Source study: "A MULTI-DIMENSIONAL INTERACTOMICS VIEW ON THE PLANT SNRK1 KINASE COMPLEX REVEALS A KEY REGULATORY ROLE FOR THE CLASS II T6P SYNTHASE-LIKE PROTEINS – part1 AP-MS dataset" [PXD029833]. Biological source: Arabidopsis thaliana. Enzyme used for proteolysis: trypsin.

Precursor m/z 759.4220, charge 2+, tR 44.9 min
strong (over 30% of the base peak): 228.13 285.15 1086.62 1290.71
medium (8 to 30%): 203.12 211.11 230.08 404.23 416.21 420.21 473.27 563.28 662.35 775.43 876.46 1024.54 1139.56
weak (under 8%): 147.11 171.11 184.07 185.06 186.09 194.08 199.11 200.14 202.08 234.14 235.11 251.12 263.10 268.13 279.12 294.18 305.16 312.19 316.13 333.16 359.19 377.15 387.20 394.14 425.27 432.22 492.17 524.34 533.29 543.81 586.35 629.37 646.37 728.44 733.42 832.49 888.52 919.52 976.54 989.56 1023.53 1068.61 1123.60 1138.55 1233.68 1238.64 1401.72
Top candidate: VQGFPTILVFGPDK
Certainty: 99%
Elemental formula: C73H112N16O19; Explained intensity: 65%; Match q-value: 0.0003; Organism: Arabidopsis thaliana; Observed mass: 1516.829 Da
Peak identities:
y1: 147.11
y3: 359.19
y4: 416.21
y5: 563.28
y6: 662.35
y7: 775.43
y8: 888.52
y9: 989.56
y10: 1086.62
y10^2: 543.81
y11: 1233.68
y12: 1290.71
b2: 228.13
b3: 285.15
b4: 432.22
y10-18: 1068.61
b2-17: 211.11
b3-17: 268.13
a2: 200.14
a4: 404.23
int. PT-28: 171.11
int. QG: 186.09
int. PT: 199.11
int. PTI-18: 294.18
int. PTI: 312.19
int. QGF: 333.16
int. PTIL: 425.27
int. PTILV: 524.34
Likely co-fragmented peptide: NDFDFTELLGESK, 2+, precursor 757.85. Ions: b2 230.08, y2 234.14, b3 377.15, y4 420.21, b4 492.17, y5 533.29, y6 646.37, y8 876.46, y9 1023.53